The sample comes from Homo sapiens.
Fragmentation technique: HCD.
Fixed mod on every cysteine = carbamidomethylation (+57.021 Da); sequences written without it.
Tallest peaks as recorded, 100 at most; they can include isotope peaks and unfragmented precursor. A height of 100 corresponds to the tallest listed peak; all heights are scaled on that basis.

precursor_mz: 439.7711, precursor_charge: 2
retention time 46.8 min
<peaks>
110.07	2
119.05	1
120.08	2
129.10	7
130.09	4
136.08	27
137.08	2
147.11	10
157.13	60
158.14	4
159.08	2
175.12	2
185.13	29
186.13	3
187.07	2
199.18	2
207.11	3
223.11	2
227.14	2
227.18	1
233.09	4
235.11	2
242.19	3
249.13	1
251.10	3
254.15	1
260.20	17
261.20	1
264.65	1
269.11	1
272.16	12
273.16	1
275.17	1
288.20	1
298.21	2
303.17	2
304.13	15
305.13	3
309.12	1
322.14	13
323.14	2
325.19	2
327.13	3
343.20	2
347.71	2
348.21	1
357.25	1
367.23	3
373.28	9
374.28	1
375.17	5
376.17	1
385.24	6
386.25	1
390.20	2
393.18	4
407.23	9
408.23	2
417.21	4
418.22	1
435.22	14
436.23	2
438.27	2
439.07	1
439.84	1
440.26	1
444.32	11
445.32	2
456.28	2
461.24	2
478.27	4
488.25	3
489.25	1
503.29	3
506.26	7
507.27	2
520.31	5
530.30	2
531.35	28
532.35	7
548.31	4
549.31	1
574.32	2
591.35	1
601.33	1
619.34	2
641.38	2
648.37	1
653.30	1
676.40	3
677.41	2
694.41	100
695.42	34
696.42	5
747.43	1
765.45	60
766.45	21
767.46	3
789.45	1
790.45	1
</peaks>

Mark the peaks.
147.11,y1 +K
260.20,y2 +L
373.28,y3 +L
444.32,y4 +A
531.35,y5 +S
694.41,y6 +Y
347.71,y6(2+)
765.45,y7 +A
185.13,b2 +LA
435.22,b4 +YS
506.26,b5 +A
619.34,b6 +L
129.10,y1-H2O
130.09,y1-NH3
242.19,y2-H2O
676.40,y6-H2O
747.43,y7-H2O
417.21,b4-H2O
488.25,b5-H2O
601.33,b6-H2O
157.13,a2
407.23,a4
478.27,a5
591.35,a6
159.08,internal SA
199.18,internal LL-CO
207.11,internal AY-CO
223.11,internal YS-CO
227.18,internal LL
233.09,internal YS-H2O
235.11,internal AY
251.10,internal YS
254.15,internal SAL-H2O
272.16,internal SAL
298.21,internal ALL
304.13,internal AYS-H2O
322.14,internal AYS
385.24,internal SALL
393.18,internal AYSA
136.08,Y immonium
137.08,Y immonium M+1
158.14,a2 M+1
186.13,b2 M+1
261.20,y2 M+1
273.16,internal SAL M+1
305.13,internal AYS-H2O M+1
323.14,internal AYS M+1
348.21,y6(2+) M+1
374.28,y3 M+1
386.25,internal SALL M+1
408.23,a4 M+1
418.22,b4-H2O M+1
436.23,b4 M+1
445.32,y4 M+1
489.25,b5-H2O M+1
532.35,y5 M+1
677.41,y6-H2O M+1
695.42,y6 M+1
696.42,y6 M+2
766.45,y7 M+1
767.46,y7 M+2

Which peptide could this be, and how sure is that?
1. LAYSALLK: 99%